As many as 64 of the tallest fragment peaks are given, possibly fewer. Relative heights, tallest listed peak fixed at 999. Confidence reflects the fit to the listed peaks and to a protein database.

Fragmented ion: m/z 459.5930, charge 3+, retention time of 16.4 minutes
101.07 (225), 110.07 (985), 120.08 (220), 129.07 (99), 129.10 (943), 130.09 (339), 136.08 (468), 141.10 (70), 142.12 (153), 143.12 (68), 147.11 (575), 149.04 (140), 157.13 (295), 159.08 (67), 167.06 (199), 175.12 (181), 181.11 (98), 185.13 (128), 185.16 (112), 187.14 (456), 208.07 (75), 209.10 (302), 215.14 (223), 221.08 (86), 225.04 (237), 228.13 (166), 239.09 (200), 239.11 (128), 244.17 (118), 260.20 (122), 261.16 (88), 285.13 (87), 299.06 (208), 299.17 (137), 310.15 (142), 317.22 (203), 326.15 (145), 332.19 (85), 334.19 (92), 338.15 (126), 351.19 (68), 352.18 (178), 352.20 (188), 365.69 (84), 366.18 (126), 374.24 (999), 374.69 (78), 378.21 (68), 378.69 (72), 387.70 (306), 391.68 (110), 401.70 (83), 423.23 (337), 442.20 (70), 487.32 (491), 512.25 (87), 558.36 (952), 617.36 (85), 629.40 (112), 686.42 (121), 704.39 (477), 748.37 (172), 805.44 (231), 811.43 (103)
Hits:
  LTHAPGNGAAIGGLK (prob. 99%)
Mods: none
Error: -0.0 ppm
Share of listed intensity explained: 67%
Bond coverage: 11 of 14
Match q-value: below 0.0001
Taxon: Aliivibrio salmonicida
Neutral mass: 1375.757 Da
What each peak is:
ion	m/z
int GA-CO	101.07
H immonium	110.07
int GA	129.07
y1-H2O	129.10
y1-NH3	130.09
y1	147.11
int AI-CO	157.13
int HA-CO	181.11
int AI	185.13
a2	187.14
int HA	209.10
b2	215.14
int IGG	228.13
int TH	239.11
y5++	244.17
y2	260.20
int AIGG	299.17
int THA	310.15
y3	317.22
int PGNG	326.15
b3-H2O	334.19
b3	352.20
b8-H2O++	365.69
b8-NH3++	366.18
y4	374.24
b8++	374.69
b9-NH3++	401.70
b4	423.23
y5	487.32
y6	558.36
y7	629.40
y8	686.42
b8	748.37

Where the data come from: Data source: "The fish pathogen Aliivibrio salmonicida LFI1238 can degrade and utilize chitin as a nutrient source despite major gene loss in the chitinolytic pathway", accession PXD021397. Sample from Aliivibrio salmonicida LFI1238. Sample conditions: strain: LFI1238; medium: minimal medium with 1% beta-chitin as sole carbon source; time: mid-exponential phase. Proteins were subjected to digestion with trypsin. Instrument: Q Exactive (fragmentation by HCD).